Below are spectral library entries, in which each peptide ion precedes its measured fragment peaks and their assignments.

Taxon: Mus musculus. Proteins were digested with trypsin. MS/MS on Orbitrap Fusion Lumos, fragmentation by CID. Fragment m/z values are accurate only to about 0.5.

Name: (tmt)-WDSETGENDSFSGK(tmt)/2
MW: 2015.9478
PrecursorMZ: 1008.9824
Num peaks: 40
416.26 97 b1
433.30 88 y2
520.39 150 y3
531.29 543 b2
618.37 89 b3
667.41 80 y4
719.40 97 a4
747.45 226 b4
754.44 933 y5
755.40 117 y5 M+1
848.49 164 b5
869.43 68 y6
905.53 96 b6
978.03 87
981.89 70
983.48 205 y7
986.82 97
991.13 193
1000.19 190 p-H2O++
1034.43 196 b7
1112.60 67 y8
1169.58 279 y9
1245.54 89 b9-H2O
1246.50 93 b9-NH3
1263.57 999 b9
1264.61 169 b9 M+1
1270.66 385 y10
1350.63 86 b10
1399.66 78 y11
1469.69 71
1486.73 706 y12
1487.70 174 y12 M+1
1497.72 78 b11
1584.77 93 b12 or y13-NH3
1601.81 183 y13
1787.86 83
1858.87 207
1859.84 244
1860.86 119
1861.88 133
Match confidence: 99%

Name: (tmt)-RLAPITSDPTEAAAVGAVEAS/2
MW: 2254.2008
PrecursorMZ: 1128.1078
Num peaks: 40
542.51 125 a3
570.36 99 b3
706.26 78
741.88 133 b12++
777.32 230 b13++
812.49 123 b14++
813.12 409
862.46 432 b15++
867.49 54
890.45 102 b16++
891.12 343
925.93 173 b17++
926.59 638
961.83 65
976.03 471 b18++
997.57 51
1031.64 56
1040.46 874 b19++
1041.10 126
1066.80 62
1067.62 91
1068.58 60
1076.10 677
1082.87 57
1083.65 999 b8
1084.64 892
1085.66 79
1110.60 69
1172.58 133 y13
1173.53 118 y13 M+1
1410.79 76 b11
1411.80 111
1481.86 49 b12
1482.83 96
1552.82 72 b13
1553.90 150
1623.86 84 b14
1624.94 147
1722.97 79 b15
1724.00 220
Match confidence: 99%

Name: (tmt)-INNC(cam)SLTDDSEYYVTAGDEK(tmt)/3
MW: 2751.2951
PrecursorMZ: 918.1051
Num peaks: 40
376.35 86 y1
505.45 115 y2
620.44 139 y3
659.45 71 y4-H2O
676.58 53
677.49 647 y4
678.45 202 y4 M+1
730.79 80 b11-H2O++
731.49 82 b4
740.03 76 b11++
748.49 191 y5
749.49 69 y5 M+1
821.71 271 b12++
822.55 60
849.54 280 y6
850.54 121 y6 M+1
882.61 70
886.54 58
891.63 69
897.30 90
900.65 89
903.21 218 b13++
931.55 116 b6
948.51 98 y7
952.78 437 b14++
953.51 118
994.29 243 b15-H2O++
995.06 86
1003.23 288 b15++
1003.95 115
1020.91 65
1029.82 999 b16-H2O++
1030.59 320
1032.71 52 b7
1038.76 82 b16++
1067.40 185 b17++
1189.77 59
1478.70 72 b11
1641.78 63 b12
1642.78 59 b12 M+1
Match confidence: 99%